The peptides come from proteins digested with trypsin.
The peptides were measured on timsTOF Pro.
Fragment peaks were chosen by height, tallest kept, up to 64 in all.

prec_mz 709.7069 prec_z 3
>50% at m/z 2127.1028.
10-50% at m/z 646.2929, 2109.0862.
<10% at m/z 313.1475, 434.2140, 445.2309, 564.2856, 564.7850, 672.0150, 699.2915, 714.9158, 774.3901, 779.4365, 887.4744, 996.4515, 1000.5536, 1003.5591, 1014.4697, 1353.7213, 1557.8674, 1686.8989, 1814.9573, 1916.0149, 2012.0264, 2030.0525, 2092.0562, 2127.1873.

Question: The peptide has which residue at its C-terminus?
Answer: The residue is arginine (R).

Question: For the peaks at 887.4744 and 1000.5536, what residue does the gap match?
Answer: The residue mass of leucine or isoleucine (L/I) is 113.0841, which matches the gap of 113.0792.

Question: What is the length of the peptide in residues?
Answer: The peptide is 18 residues long.

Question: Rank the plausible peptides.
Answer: PNTQEETTLILLKPDC(cam)VR
Confidence: 0.99

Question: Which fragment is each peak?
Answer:
ion	m/z
b3	313.1475
y3	434.2140
internal ETTL	445.2309
y5	646.2929
b6	699.2915
y12++	714.9158
y6	774.3901
y13++	779.4365
y7	887.4744
b9-H2O	996.4515
y8	1000.5536
b9	1014.4697
b12	1353.7213
y13	1557.8674
y14	1686.8989
y15	1814.9573
y16	1916.0149
y17-H2O	2012.0264
y17	2030.0525
prec	2127.1028

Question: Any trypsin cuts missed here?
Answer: Count: 0.

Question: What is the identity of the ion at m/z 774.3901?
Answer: The peak at m/z 774.3901 belongs to y6, i.e. the last 6 residues (KPDCVR), charge 1+.

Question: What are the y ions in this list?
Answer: y3, y5, y6, y7, y8, y12, y13, y14, y15, y16 and y17.

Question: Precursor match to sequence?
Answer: Theory gives m/z 709.7087; the error is then -2.5 ppm.